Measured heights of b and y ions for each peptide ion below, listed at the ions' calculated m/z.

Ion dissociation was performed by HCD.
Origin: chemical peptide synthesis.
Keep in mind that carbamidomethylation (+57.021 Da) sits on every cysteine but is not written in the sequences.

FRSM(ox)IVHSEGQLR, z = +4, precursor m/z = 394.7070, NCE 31
152.59 -> I=51 [b2(2+)]
175.12 -> I=861 [y1]
196.11 -> I=89 [b3(2+)]
269.63 -> I=63 [b4(2+)]
288.20 -> I=1000 [y2]
296.49 -> I=25 [b7(3+)]
304.18 -> I=342 [b2]
391.21 -> I=468 [b3]
413.71 -> I=494 [y7(2+)]
416.26 -> I=139 [y3]
444.23 -> I=240 [b7(2+)]
463.25 -> I=127 [y8(2+)]
473.28 -> I=722 [y4]
476.92 -> I=177 [y12(3+)]
487.75 -> I=139 [b8(2+)]
519.79 -> I=76 [y9(2+)]
538.24 -> I=304 [b4]
552.27 -> I=76 [b9(2+)]
580.78 -> I=114 [b10(2+)]
593.31 -> I=25 [y10(2+)]
602.33 -> I=291 [y5]
651.33 -> I=152 [b5]
689.36 -> I=595 [y6]
750.40 -> I=240 [b6]
826.42 -> I=177 [y7]
887.46 -> I=25 [b7]
925.48 -> I=38 [y8]

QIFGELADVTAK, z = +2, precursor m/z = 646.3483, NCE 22
147.11 -> I=21 [y1]
218.15 -> I=42 [y2]
242.15 -> I=375 [b2]
319.20 -> I=125 [y3]
389.22 -> I=83 [b3]
418.27 -> I=83 [y4]
525.78 -> I=562 [y10(2+)]
533.29 -> I=167 [y5]
575.28 -> I=42 [b5]
604.33 -> I=417 [y6]
688.37 -> I=42 [b6]
717.41 -> I=542 [y7]
846.46 -> I=125 [y8]
903.48 -> I=500 [y9]
1050.55 -> I=1000 [y10]

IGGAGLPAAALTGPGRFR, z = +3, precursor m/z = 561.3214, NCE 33
171.11 -> I=90 [b2]
175.12 -> I=40 [y1]
228.13 -> I=100 [b3]
299.17 -> I=20 [b4]
322.19 -> I=10 [y2]
356.19 -> I=100 [b5]
452.26 -> I=10 [y8(2+)]
487.78 -> I=10 [y9(2+)]
523.30 -> I=40 [y10(2+)]
558.82 -> I=40 [y11(2+)]
607.34 -> I=1000 [y12(2+)]
632.36 -> I=20 [y5]
663.89 -> I=60 [y13(2+)]
689.38 -> I=30 [y6]
692.40 -> I=310 [y14(2+)]
727.91 -> I=80 [y15(2+)]
756.43 -> I=300 [y16(2+)]
784.94 -> I=870 [y17(2+)]
790.43 -> I=40 [y7]
903.52 -> I=20 [y8]
974.55 -> I=10 [y9]
1045.59 -> I=10 [y10]
1213.68 -> I=40 [y12]